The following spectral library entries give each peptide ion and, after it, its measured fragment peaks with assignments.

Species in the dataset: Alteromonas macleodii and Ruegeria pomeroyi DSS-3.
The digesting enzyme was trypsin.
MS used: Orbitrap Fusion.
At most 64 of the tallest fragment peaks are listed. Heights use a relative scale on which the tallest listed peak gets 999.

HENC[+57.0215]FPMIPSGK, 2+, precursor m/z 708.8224
157.097	32	int. PS-CO
175.119	46	?
185.092	53	int. PS
185.164	64	?
186.123	54	y2-H2O
187.107	61	y2-NH3
204.134	219	y2
213.087	46	?
213.160	36	?
215.138	31	?
221.102	33	?
224.103	47	int. PSG-H2O
229.100	47	int. PM
239.113	108	a2
242.112	37	int. PSG
249.098	86	b2-H2O
251.102	30	?
260.125	41	?
267.108	254	b2
273.155	45	y3-H2O
275.081	34	int. NC[+57.0215]
283.140	46	?
291.166	208	y3
301.149	52	?
314.189	24	?
322.140	56	?
342.184	34	int. PMI
344.628	41	?
352.199	59	?
363.140	89	b3-H2O
370.208	125	y4-H2O
371.206	27	?
381.152	36	b3
386.110	23	?
388.218	999	y4
393.154	58	b6^2+
421.209	36	?
422.148	60	int. NC[+57.0215]F
501.302	64	y5
541.182	99	b4
597.240	66	?
660.252	80	a5
688.248	250	b5
699.818	24	parent-H2O^2+
729.393	117	y7
763.325	24	?
786.411	261	?
840.350	34	?
876.464	31	y8
885.470	40	?
888.350	33	a7
899.315	27	b7-NH3
916.342	206	b7
956.516	47	?
984.408	27	?
1001.427	107	a8
1012.406	41	b8-NH3
1029.426	193	b8
1119.574	26	?
1150.540	50	y10
1202.561	23	?
1206.613	96	?
1279.587	24	y11
1280.588	27	y11 isotope
Est. probability: 99%

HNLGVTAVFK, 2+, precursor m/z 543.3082
155.092	66	?
155.118	62	?
171.112	62	int. LG
175.119	94	?
199.180	136	?
200.139	86	int. NL-CO
203.121	57	?
207.087	339	?
217.083	59	?
224.114	100	a2
228.134	107	int. NL
235.082	291	b2-NH3
240.134	55	?
252.109	999	b2
272.160	71	int. VTA
276.170	155	y2-H2O
285.156	102	int. NLG
288.137	54	?
294.181	951	y2
302.663	109	b6-H2O^2+
311.171	111	?
329.181	139	int. GVTA
338.182	174	b7-H2O^2+
347.182	389	?
365.191	171	b3
384.224	58	int. NLGV
393.249	189	y3
422.213	130	b4
424.258	59	?
428.250	92	?
442.265	122	?
464.286	95	y4
476.258	55	?
493.286	74	a5
499.299	54	?
521.280	235	b5
534.798	106	parent-NH3^2+
538.298	63	?
539.283	111	?
556.307	95	?
565.335	181	y5
604.319	183	b6-H2O
617.335	298	?
622.329	144	b6
638.354	71	?
658.330	58	?
664.402	53	y6
665.372	82	a7
675.356	190	b7-H2O
676.345	163	b7-NH3
683.383	117	?
693.366	514	b7
721.423	323	y7
730.422	77	?
764.439	102	a8
774.425	67	b8-H2O
775.410	126	b8-NH3
787.442	188	?
792.435	332	b8
834.507	366	y8
853.485	63	?
858.431	150	?
948.549	438	y9
959.520	111	?
Est. probability: 99%

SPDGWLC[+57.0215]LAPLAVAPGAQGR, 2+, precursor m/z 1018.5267
157.096	16	a2
159.092	56	W immonium
175.119	46	y1
185.092	21	b2
213.087	49	int. PD
226.118	46	int. APG
229.100	16	?
232.140	19	y2
244.108	20	int. GW
248.114	21	?
266.125	427	?
270.108	40	int. PDG
274.122	41	int. LC[+57.0215]
282.109	35	b3-H2O
282.182	19	int. LAP
287.136	21	?
300.118	21	b3
342.183	20	?
351.215	80	?
357.141	64	b4
357.191	21	int. GWL
360.200	17	y3
379.209	125	?
428.193	59	?
456.188	53	int. PDGW
474.281	42	?
508.184	38	?
515.225	196	a5
525.211	21	b5-H2O
543.219	148	b5
551.261	34	?
568.285	58	y6-NH3
569.274	65	int. PDGWL
585.310	348	y6
611.281	17	?
628.307	66	?
638.294	80	b6-H2O
639.308	42	?
656.350	233	y7
709.333	16	?
727.354	15	?
729.302	33	int. PDGWLC[+57.0215]
755.418	101	y8
816.337	52	b7
826.451	104	y9
842.381	16	?
859.910	37	?
901.421	22	a8
913.419	20	?
929.423	19	b8
939.536	18	y10
972.467	35	a9
982.432	40	?
1000.448	80	b9
1036.590	999	y11
1107.627	401	y12
1186.620	62	?
1220.709	203	y13
1289.602	16	?
1317.665	22	?
1380.746	338	y14
1430.745	17	?
1493.826	203	y15
1658.842	352	b17-H2O
Est. probability: 99%